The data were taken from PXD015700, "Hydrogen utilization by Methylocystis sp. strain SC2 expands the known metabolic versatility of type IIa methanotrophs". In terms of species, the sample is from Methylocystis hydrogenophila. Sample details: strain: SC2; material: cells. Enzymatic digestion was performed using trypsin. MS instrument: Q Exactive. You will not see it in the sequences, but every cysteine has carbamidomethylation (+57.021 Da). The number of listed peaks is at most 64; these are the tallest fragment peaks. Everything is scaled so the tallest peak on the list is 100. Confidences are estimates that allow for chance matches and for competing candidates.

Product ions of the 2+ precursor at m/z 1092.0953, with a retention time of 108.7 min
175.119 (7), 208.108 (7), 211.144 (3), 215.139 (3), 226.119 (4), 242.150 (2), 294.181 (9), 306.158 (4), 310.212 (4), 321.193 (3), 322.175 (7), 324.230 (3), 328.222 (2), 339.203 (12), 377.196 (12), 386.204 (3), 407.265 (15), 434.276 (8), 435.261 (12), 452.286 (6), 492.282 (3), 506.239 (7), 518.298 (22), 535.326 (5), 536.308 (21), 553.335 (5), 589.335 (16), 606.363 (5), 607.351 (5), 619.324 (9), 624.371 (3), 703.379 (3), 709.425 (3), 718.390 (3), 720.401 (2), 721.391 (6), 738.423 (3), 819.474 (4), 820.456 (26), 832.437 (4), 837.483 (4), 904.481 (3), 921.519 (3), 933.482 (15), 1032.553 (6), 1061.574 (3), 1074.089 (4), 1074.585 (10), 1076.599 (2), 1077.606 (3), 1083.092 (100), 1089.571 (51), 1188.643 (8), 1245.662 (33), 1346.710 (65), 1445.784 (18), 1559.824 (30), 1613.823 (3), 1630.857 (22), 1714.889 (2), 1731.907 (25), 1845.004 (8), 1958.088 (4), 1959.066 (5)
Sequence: QPILTANVTGVGVTNVLEAMR (0.99)
Elemental formula: C94H163N27O30S
Calculated monoisotopic mass: 2182.1780 Da
Mass error: -0.9 ppm
Backbone bonds with an ion: 19 of 20
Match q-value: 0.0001
From protein: GDP-mannose 4,6-dehydratase (gmd, A0A3G8M7U0)
Location: 95-115
Measured neutral mass: 2182.176 Da
Marked peaks:
  175.119 y1 +R
  306.158 y2 +M
  377.196 y3 +A
  506.239 y4 +E
  619.324 y5 +L
  718.390 y6 +V
  832.437 y7 +N
  933.482 y8 +T
  1032.553 y9 +V
  1089.571 y10 +G
  1188.643 y11 +V
  1245.662 y12 +G
  1346.710 y13 +T
  1445.784 y14 +V
  1559.824 y15 +N
  1630.857 y16 +A
  1731.907 y17 +T
  1845.004 y18 +L
  1958.088 y19 +I
  226.119 b2 +QP
  339.203 b3 +I
  452.286 b4 +L
  553.335 b5 +T
  624.371 b6 +A
  837.483 b8 +NV
  1613.823 y16-NH3
  1714.889 y17-NH3
  208.108 b2-H2O
  321.193 b3-H2O
  322.175 b3-NH3
  434.276 b4-H2O
  435.261 b4-NH3
  535.326 b5-H2O
  536.308 b5-NH3
  606.363 b6-H2O
  607.351 b6-NH3
  720.401 b7-H2O
  721.391 b7-NH3
  819.474 b8-H2O
  820.456 b8-NH3
  1083.092 prec-H2O++
  211.144 int PI
  215.139 int LT
  310.212 int ILT-H2O
  324.230 int PIL
  328.222 int ILT
  386.204 int TANV